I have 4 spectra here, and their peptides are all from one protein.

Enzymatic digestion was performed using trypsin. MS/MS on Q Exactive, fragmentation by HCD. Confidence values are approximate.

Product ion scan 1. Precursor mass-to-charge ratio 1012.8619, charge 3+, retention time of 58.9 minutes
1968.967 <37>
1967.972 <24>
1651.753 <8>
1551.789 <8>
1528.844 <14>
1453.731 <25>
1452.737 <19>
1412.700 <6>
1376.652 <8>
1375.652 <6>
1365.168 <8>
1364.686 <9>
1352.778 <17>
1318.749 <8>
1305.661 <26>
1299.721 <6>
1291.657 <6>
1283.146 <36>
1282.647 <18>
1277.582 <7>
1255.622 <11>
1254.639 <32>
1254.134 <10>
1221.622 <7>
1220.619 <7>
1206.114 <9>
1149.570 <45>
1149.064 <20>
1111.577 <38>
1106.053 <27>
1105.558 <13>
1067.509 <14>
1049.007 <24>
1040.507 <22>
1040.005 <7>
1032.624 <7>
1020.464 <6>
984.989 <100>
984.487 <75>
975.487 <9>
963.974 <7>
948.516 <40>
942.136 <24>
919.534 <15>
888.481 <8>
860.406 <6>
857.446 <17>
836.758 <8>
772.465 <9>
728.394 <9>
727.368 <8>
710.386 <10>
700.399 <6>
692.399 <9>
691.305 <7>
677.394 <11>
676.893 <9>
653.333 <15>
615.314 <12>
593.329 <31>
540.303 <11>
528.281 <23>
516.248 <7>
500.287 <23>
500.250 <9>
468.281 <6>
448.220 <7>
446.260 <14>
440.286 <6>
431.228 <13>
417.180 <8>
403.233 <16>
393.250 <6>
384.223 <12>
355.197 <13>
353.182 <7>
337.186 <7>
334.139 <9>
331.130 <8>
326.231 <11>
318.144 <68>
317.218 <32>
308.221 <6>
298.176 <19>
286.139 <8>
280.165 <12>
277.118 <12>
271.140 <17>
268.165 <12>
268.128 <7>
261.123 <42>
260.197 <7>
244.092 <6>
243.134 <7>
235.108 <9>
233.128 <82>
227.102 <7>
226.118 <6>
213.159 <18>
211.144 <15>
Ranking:
#1 IVPYGPLSLEPSTMVFH[Carbamidomethyl]YGQAVFEGLK | 0.90
Fragment ions:
b2+: 213.159
y2+: 260.197
int. PST-H2O: 268.128
int. GPL: 268.165
int. PLS-H2O: 280.165
int. PST: 286.139
int. PLS: 298.176
y3+: 317.218
int. PYG: 318.144
int. FEG: 334.139
int. GPLS: 355.197
int. PSTM: 417.180
int. YGPL: 431.228
y4+: 446.260
int. PSTMV: 516.248
int. PYGPL: 528.281
int. PLSLE: 540.303
y5+: 593.329
int. PYGPLS: 615.314
y11++: 653.333
y6+: 692.399
y25+++: 942.136
y9+: 948.516
y17-H2O++: 975.487
y17++: 984.487
y17++ iso1: 984.989
y18-H2O++: 1040.005
y18++: 1049.007
y19++: 1105.558
y19++ iso1: 1106.053
y10+: 1111.577
y20++: 1149.064
y20++ iso1: 1149.570
y22++: 1254.134
y23++: 1282.647
y23++ iso1: 1283.146
y11+: 1305.661
y25++: 1412.700
y12+: 1452.737
y26-NH3++: 1453.731
y13+: 1551.789
y17+: 1967.972
y17+ iso1: 1968.967

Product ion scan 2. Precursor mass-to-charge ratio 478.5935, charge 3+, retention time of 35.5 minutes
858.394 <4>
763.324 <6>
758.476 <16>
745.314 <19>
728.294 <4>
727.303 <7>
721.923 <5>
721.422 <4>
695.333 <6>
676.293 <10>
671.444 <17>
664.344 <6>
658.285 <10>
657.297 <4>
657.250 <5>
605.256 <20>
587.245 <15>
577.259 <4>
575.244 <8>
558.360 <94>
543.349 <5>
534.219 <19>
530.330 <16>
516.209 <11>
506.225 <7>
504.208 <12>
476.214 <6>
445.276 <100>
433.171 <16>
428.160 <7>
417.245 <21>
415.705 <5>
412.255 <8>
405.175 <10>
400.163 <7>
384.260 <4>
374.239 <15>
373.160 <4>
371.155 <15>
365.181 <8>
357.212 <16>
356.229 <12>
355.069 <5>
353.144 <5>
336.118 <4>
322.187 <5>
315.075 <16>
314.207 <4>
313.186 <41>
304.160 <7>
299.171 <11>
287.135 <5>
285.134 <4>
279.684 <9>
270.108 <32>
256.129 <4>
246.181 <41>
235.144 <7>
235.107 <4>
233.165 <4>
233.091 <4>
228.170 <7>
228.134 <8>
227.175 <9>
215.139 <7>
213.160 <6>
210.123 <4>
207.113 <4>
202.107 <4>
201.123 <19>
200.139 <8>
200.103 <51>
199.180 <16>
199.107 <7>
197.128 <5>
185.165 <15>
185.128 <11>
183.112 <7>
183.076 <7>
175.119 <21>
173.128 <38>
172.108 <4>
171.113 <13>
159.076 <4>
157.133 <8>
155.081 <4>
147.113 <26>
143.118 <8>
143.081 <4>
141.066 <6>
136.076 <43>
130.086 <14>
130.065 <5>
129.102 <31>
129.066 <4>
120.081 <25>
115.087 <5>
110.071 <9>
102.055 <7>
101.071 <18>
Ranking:
#1 TPGN[Deamidated]YAASLIAQVK | 0.99
Fragment ions:
Imm-Q: 101.071
int. AA-CO: 115.087
y1-H2O+: 129.102
y1-NH3+: 130.086
Imm-Y: 136.076
int. AS-H2O: 141.066
int. AA: 143.081
y1+: 147.113
int. PG: 155.081
int. IA-CO: 157.133
int. AS: 159.076
a2+: 171.113
int. AQ-CO: 172.108
int. SL-CO: 173.128
int. SL-H2O: 183.112
int. IA: 185.128
b2+: 199.107
int. LI-CO: 199.180
int. AQ: 200.103
int. SL: 201.123
int. YA-CO: 207.113
int. LI: 227.175
a3+: 228.134
y2-H2O+: 228.170
int. YA: 235.107
y2+: 246.181
b3+: 256.129
int. PGN[Deamidated]: 270.108
y5++: 279.684
int. AQV: 299.171
int. IAQ: 313.186
int. SLI: 314.207
int. GN[Deamidated]Y: 336.118
b4-H2O+: 353.144
y3-H2O+: 356.229
y3-NH3+: 357.212
b4+: 371.155
y3+: 374.239
int. IAQV: 412.255
int. PGN[Deamidated]Y: 433.171
y4+: 445.276
int. PGN[Deamidated]YA: 504.208
a5+: 506.225
b5-H2O+: 516.209
b5+: 534.219
y5+: 558.360
int. PGN[Deamidated]YAA: 575.244
a6+: 577.259
b6-H2O+: 587.245
b6+: 605.256
b7-H2O+: 658.285
y6+: 671.444
b7+: 676.293
b8-H2O+: 745.314
y7+: 758.476
b8+: 763.324
b9-H2O+: 858.394

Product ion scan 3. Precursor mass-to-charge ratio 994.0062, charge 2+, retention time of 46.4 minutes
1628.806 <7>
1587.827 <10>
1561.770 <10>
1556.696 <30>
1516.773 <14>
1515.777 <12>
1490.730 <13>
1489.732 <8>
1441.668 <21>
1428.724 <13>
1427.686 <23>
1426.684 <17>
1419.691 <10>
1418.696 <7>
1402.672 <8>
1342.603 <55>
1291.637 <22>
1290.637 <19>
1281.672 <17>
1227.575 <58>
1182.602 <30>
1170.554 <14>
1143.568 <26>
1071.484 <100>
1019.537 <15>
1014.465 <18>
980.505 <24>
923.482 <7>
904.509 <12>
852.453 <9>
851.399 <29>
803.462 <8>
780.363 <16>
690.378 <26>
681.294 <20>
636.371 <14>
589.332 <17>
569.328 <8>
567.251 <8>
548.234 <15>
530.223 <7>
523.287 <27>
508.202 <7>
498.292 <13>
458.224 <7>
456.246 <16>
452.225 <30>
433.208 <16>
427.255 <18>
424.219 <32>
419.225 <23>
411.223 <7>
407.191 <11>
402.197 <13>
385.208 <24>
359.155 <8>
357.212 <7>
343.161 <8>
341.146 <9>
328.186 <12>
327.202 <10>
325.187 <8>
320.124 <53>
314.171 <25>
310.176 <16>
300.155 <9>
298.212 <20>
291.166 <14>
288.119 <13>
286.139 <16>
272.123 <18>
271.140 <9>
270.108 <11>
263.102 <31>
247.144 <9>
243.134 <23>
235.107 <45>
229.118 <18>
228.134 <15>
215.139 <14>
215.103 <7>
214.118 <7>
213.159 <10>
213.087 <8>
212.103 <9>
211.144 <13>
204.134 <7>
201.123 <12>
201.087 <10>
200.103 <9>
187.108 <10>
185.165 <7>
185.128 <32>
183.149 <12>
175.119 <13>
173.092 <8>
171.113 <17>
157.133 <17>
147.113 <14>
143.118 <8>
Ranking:
#1 IGETASFVYN[Deamidated]TITGIQSGK | 0.99
Fragment ions:
a2+: 143.118
y1+: 147.113
b2+: 171.113
y2-NH3+: 187.108
y2+: 204.134
y3+: 291.166
b3+: 300.155
y4-NH3+: 402.197
y4+: 419.225
y6+: 589.332
y7+: 690.378
y8+: 803.462
y9+: 904.509
y10+: 1019.537
y11+: 1182.602
y12+: 1281.672
y13+: 1428.724
y14+: 1515.777
y14+ iso1: 1516.773

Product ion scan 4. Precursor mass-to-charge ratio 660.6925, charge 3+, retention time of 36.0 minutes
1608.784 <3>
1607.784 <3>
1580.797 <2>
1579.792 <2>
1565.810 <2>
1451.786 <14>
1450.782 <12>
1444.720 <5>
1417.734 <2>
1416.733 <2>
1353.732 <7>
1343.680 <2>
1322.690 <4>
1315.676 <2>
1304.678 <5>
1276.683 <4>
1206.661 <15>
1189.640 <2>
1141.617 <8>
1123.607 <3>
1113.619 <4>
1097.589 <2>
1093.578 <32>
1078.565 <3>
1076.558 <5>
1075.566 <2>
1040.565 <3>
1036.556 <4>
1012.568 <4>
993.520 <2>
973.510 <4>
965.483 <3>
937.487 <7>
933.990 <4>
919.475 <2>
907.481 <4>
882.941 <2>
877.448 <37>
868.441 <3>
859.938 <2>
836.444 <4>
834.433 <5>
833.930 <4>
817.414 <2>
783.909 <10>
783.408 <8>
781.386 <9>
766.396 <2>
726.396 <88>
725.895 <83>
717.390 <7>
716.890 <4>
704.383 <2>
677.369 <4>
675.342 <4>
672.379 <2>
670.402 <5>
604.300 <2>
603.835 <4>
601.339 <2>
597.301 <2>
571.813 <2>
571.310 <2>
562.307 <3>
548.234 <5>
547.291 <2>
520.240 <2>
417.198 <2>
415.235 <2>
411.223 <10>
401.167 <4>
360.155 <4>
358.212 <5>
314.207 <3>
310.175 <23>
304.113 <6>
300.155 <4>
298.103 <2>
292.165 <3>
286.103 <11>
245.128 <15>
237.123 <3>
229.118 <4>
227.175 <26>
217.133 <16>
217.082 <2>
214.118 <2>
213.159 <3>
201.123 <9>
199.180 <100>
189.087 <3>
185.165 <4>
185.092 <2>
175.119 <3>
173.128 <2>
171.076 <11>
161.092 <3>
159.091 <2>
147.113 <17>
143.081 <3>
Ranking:
#1 IISTDPFLGVRPSWTYK | 0.99
Fragment ions:
y1+: 147.113
Imm-W: 159.091
int. ST-CO: 161.092
int. ST-H2O: 171.076
int. IS-CO: 173.128
int. PS: 185.092
int. ST: 189.087
a2+: 199.180
int. IS: 201.123
int. TD: 217.082
int. PF-CO: 217.133
b2+: 227.175
int. PF: 245.128
int. STD-H2O: 286.103
y2-H2O+: 292.165
int. STD: 304.113
y2+: 310.175
b3+: 314.207
int. PFL: 358.212
int. DPF: 360.155
int. STDP: 401.167
y3+: 411.223
int. PFLG: 415.235
int. ISTD: 417.198
y9++: 547.291
y4+: 597.301
y10++: 603.835
int. PFLGVR: 670.402
y11++: 677.369
y12-H2O++: 716.890
y12-H2O++ iso1: 717.390
y12++: 725.895
y12++ iso1: 726.396
y6+: 781.386
y13++: 783.408
y13++ iso1: 783.909
y14++: 833.930
y14++ iso1: 834.433
y15-H2O++: 868.441
y15++: 877.448
y7-H2O+: 919.475
y16++: 933.990
y7+: 937.487
y8+: 1036.556
y9-H2O+: 1075.566
y9-NH3+: 1076.558
y9+: 1093.578
y10-NH3+: 1189.640
y10+: 1206.661
y11+: 1353.732
y12+: 1450.782
y12+ iso1: 1451.786
y13+: 1565.810

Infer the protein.
Branched-chain-amino-acid aminotransferase (Cthe_0856, A3DDR1, Acetivibrio thermocellus).

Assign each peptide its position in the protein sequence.
IVPYGPLSLEPSTMVFHYGQAVFEGLK (48-74), IISTDPFLGVRPSWTYK (141-157), TPGNYAASLIAQVK (197-210), IGETASFVYNTITGIQSGK (326-344).

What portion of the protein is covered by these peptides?
Coverage 22% (77/356 residues).